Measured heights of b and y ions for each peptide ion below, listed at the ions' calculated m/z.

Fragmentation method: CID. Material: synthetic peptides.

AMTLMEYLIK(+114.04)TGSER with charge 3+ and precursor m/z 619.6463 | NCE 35
(175.119, 1) = y1
(203.085, 5) = b2
(275.135, 1) = y5++
(304.133, 6) = b3
(391.194, 8) = y3
(396.204, 33) = y6++
(417.217, 3) = b4
(448.215, 29) = y4
(452.746, 27) = y7++
(509.288, 7) = y8++
(548.257, 7) = b5
(549.263, 33) = y5
(590.820, 9) = y9++
(654.838, 3) = b10++
(655.341, 15) = y10++
(677.300, 4) = b6
(705.362, 9) = b11++
(720.861, 53) = y11++
(733.873, 3) = b12++
(777.403, 32) = y12++
(791.401, 7) = y6
(827.927, 100) = y13++
(840.363, 3) = b7
(841.910, 2) = b14++
(893.447, 2) = y14++
(904.485, 2) = y7
(953.447, 6) = b8
(1066.531, 6) = b9

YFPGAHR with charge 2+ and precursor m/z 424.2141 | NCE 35
(175.119, 1) = y1
(269.148, 94) = y5++
(311.139, 43) = b2
(312.178, 8) = y2
(342.682, 3) = y6++
(383.215, 1) = y3
(408.192, 1) = b3
(440.236, 6) = y4
(536.250, 3) = b5
(537.289, 100) = y5
(673.309, 1) = b6

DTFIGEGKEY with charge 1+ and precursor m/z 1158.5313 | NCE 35
(364.150, 3) = b3
(439.219, 5) = y3
(477.234, 4) = b4
(496.240, 20) = y4
(534.256, 3) = b5
(625.283, 5) = y5
(663.298, 14) = b6
(682.304, 42) = y6
(720.320, 10) = b7
(795.388, 20) = y7
(848.415, 10) = b8
(942.457, 18) = y8
(977.457, 100) = b9
(1043.504, 43) = y9

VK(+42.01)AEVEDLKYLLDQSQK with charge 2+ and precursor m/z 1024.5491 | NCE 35
(341.218, 9) = b3
(362.203, 10) = y3
(470.261, 17) = b4
(490.262, 41) = y4
(497.764, 3) = y8++
(527.793, 3) = b9++
(569.329, 12) = b5
(605.289, 33) = y5
(609.324, 4) = b10++
(665.866, 1) = b11++
(675.867, 2) = y11++
(698.372, 11) = b6
(718.373, 36) = y6
(722.408, 3) = b12++
(740.388, 4) = y12++
(779.922, 3) = b13++
(789.922, 4) = y13++
(813.399, 25) = b7
(831.457, 40) = y7
(843.951, 5) = b14++
(854.444, 9) = y14++
(887.467, 6) = b15++
(889.962, 51) = y15++
(926.483, 26) = b8
(951.496, 4) = b16++
(975.015, 22) = y16++
(994.520, 100) = y8
(1054.578, 7) = b9
(1122.615, 52) = y9
(1217.641, 36) = b10
(1235.699, 86) = y10
(1330.725, 36) = b11
(1350.726, 43) = y11
(1443.809, 32) = b12
(1479.769, 51) = y12
(1558.836, 81) = b13
(1578.837, 25) = y13
(1686.895, 7) = b14
(1707.880, 17) = y14
(1773.927, 3) = b15
(1778.917, 28) = y15
(1901.985, 2) = b16

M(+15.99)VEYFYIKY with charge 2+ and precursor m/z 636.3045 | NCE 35
(182.081, 1) = y1
(247.111, 11) = b2
(310.176, 45) = y2
(376.154, 17) = b3
(423.260, 11) = y3
(539.217, 10) = b4
(545.768, 8) = b8++
(586.324, 23) = y4
(686.285, 15) = b5
(733.392, 19) = y5
(849.349, 23) = b6
(896.455, 35) = y6
(962.433, 100) = b7
(1025.498, 55) = y7
(1090.528, 13) = b8
(1124.566, 2) = y8

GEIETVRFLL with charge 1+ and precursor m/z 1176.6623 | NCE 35
(530.246, 2) = b5
(548.355, 3) = y4
(629.314, 2) = b6
(647.424, 5) = y5
(748.472, 42) = y6
(785.415, 25) = b7
(877.514, 5) = y7
(932.484, 10) = b8
(990.598, 100) = y8
(1045.568, 22) = b9
(1119.641, 1) = y9

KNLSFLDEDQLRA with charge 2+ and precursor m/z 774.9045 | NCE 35
(243.145, 3) = b2
(246.156, 5) = y2
(356.229, 9) = b3
(359.240, 9) = y3
(443.261, 10) = b4
(487.299, 75) = y4
(553.777, 3) = y9++
(590.330, 14) = b5
(602.326, 28) = y5
(652.330, 2) = b11++
(653.836, 3) = y11++
(703.414, 25) = b6
(710.857, 3) = y12++
(730.381, 61) = b12++
(731.368, 100) = y6
(818.441, 57) = b7
(846.395, 91) = y7
(947.483, 12) = b8
(959.479, 75) = y8
(1062.510, 53) = b9
(1106.548, 65) = y9
(1190.569, 6) = b10
(1193.580, 85) = y10
(1303.653, 7) = b11
(1306.664, 48) = y11
(1420.707, 61) = y12